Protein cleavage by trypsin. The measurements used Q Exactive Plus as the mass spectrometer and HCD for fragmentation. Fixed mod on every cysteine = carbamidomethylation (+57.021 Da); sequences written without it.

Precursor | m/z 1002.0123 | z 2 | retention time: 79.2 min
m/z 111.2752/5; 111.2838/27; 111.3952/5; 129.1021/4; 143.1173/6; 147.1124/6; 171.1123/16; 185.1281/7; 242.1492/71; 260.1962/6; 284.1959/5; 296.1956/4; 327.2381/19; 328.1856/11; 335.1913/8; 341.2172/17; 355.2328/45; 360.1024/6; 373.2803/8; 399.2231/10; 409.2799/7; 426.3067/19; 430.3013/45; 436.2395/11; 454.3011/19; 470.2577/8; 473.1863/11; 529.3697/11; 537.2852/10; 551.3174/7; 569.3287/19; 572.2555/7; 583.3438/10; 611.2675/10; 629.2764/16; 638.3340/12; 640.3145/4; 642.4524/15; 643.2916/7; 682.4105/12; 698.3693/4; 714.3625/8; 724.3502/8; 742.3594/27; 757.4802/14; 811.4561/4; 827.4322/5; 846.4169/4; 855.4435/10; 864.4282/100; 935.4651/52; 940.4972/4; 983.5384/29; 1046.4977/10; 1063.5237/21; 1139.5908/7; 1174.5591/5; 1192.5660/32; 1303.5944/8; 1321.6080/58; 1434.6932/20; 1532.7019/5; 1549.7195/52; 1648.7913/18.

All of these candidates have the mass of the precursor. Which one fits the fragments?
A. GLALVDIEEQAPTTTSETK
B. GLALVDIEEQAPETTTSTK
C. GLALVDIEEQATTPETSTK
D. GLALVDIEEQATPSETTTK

The peptide is GLALVDIEEQAPETTTSTK (B).

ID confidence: firm
What each peak is:
* 129.1021 = y1-H2O
* 143.1173 = a2
* 147.1124 = y1
* 171.1123 = b2
* 185.1281 = LA internal
* 242.1492 = b3
* 284.1959 = ALV internal
* 327.2381 = a4
* 328.1856 = LVD internal
* 335.1913 = y3
* 355.2328 = b4
* 399.2231 = ALVD internal
* 426.3067 = a5
* 436.2395 = y4
* 454.3011 = b5
* 537.2852 = y5
* 551.3174 = b6-H2O
* 569.3287 = b6
* 638.3340 = y6
* 682.4105 = b7
* 811.4561 = b8
* 846.4169 = y8-H2O
* 864.4282 = y8
* 935.4651 = y9
* 940.4972 = b9
* 1046.4977 = y10-NH3
* 1063.5237 = y10
* 1139.5908 = b11
* 1174.5591 = y11-H2O
* 1192.5660 = y11
* 1303.5944 = y12-H2O
* 1321.6080 = y12
* 1434.6932 = y13
* 1532.7019 = y14-NH3
* 1549.7195 = y14
* 1648.7913 = y15